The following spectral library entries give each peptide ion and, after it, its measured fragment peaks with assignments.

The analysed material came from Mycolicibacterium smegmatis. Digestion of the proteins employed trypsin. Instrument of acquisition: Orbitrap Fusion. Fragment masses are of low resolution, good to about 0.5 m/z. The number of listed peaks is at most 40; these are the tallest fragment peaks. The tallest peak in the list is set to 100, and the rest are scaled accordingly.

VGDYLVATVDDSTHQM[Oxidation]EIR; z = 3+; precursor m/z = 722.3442
129.18;36% <a2>
136.12;82% <imm Y>
159.04;69%
173.14;43%
175.10;68% <y1>
185.22;32%
199.19;37%
209.11;30% <y3²⁺>
213.11;60%
231.13;27%
271.09;31%
272.14;100% <b3>
288.16;30% <y2>
289.09;33%
308.18;35%
336.12;48%
407.19;46%
449.18;28%
471.16;31%
506.15;26%
520.24;37%
567.30;28%
592.40;40%
619.25;31%
666.37;47%
673.65;32% <y11²⁺>
689.84;44%
692.52;61% <y5>
713.19;48%
728.06;39%
747.35;45%
759.98;65% <y13²⁺>
800.77;28%
810.53;87%
811.47;37%
866.25;32% <y15²⁺>
918.43;30% <b9>
988.58;60%
1183.57;27%
1185.59;27%
Confidence: high, 99%